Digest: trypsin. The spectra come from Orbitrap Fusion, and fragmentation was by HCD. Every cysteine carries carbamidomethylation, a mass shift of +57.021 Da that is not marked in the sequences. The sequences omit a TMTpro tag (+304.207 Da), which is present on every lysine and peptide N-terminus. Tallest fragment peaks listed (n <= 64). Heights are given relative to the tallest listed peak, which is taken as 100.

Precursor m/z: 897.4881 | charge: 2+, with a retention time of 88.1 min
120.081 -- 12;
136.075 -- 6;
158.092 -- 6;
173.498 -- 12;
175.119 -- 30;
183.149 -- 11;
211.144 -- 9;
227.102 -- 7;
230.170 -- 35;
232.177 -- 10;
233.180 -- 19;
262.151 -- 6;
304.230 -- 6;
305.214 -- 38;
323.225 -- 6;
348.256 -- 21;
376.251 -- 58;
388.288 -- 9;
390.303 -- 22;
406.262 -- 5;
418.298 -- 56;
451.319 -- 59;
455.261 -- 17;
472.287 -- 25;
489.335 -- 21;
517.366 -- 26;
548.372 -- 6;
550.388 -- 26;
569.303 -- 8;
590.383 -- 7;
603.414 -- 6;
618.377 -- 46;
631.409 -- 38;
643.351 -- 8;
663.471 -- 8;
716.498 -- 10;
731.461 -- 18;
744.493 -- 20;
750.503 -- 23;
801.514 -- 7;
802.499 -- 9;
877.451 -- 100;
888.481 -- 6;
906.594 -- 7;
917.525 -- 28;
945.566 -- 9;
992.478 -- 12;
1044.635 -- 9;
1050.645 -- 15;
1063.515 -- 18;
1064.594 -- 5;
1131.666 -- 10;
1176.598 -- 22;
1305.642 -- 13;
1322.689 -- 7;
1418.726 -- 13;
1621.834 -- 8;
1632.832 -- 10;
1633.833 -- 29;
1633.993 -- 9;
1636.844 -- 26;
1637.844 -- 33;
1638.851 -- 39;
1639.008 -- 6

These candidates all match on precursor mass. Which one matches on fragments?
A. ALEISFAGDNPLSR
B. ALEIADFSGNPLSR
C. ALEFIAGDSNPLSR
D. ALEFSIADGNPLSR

ALEIADFSGNPLSR, candidate B. Match counts for b and y ions: 12 for A, 18 for B, 10 for C and 11 for D.

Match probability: 0.99
Fragment matches: [(175.119, "y1"), (262.151, "y2"), (472.287, "y4"), (643.351, "y6"), (877.451, "y8"), (992.478, "y9"), (1063.515, "y10"), (1176.598, "y11"), (1305.642, "y12"), (1418.726, "y13"), (376.251, "b1"), (489.335, "b2"), (618.377, "b3"), (731.461, "b4"), (802.499, "b5"), (917.525, "b6"), (1064.594, "b7"), (1322.689, "b10"), (158.092, "y1-NH3"), (455.261, "y4-NH3"), (569.303, "y5-NH3"), (348.256, "a1"), (590.383, "a3"), (888.481, "parent-H2O++"), (183.149, "internal PL-CO"), (211.144, "internal PL"), (120.081, "F immonium"), (305.214, "whole tag")]